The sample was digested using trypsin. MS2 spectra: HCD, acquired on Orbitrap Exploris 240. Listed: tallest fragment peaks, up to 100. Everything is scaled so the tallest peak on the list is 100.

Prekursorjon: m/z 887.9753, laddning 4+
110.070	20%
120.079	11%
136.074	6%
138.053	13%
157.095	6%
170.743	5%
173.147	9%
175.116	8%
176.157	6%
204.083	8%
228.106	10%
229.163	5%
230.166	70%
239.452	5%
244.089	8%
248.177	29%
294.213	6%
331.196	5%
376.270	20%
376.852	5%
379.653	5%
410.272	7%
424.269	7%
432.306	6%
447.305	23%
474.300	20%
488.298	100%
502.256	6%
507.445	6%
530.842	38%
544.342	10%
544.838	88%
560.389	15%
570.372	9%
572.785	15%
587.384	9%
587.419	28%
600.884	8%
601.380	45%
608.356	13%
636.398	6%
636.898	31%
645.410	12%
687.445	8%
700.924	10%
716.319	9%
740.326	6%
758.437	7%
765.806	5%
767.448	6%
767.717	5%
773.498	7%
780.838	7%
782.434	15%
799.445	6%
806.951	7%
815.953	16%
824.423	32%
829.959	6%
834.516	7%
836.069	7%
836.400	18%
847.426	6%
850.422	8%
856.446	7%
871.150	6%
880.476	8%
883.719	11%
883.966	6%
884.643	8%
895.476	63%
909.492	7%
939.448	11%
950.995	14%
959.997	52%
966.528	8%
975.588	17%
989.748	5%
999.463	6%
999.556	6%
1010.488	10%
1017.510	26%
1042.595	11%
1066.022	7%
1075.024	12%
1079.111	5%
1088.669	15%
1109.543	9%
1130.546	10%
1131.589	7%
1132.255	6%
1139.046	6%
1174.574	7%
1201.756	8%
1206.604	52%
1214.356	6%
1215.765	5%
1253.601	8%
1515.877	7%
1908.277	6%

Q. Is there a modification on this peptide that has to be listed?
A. Yep: a TMT 6/10/11-plex tag on the N-terminus, a TMT 6/10/11-plex tag on K1, deamidation on N10, a TMT 6/10/11-plex tag on K14 and a TMT 6/10/11-plex tag on K22.

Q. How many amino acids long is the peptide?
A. Residue count: 23.

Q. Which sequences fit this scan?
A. [TMT6plex]-K[TMT6plex]PYQLIAQDN[Deamidated]EPEK[TMT6plex]PVADSETK[TMT6plex]M (firm)

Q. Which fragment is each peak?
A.
- imm(Y), 136.074
- whole tag, 230.166
- internal QD, 244.089
- b1²⁺, 294.213
- b3²⁺, 424.269
- b4²⁺, 488.298
- internal PYQL, 502.256
- b5²⁺, 544.838
- b1, 587.419
- b6²⁺, 601.380
- y3, 608.356
- b7²⁺, 636.898
- b8²⁺, 700.924
- b9²⁺, 758.437
- y10²⁺, 782.434
- b10-H2O²⁺, 806.951
- b10²⁺, 815.953
- y5, 824.423
- b11²⁺, 880.476
- parent-NH3⁴⁺, 883.719
- parent-NH3⁴⁺+i, 883.966
- y12²⁺, 895.476
- y6, 939.448
- y13-H2O²⁺, 950.995
- y13²⁺, 959.997
- b4, 975.588
- y7, 1010.488
- y14²⁺, 1017.510
- y15-H2O²⁺, 1066.022
- y15²⁺, 1075.024
- b5, 1088.669
- y8, 1109.543
- y16-NH3²⁺, 1130.546
- y16²⁺, 1139.046
- y17²⁺, 1174.574
- b6, 1201.756
- y9, 1206.604
- b9, 1515.877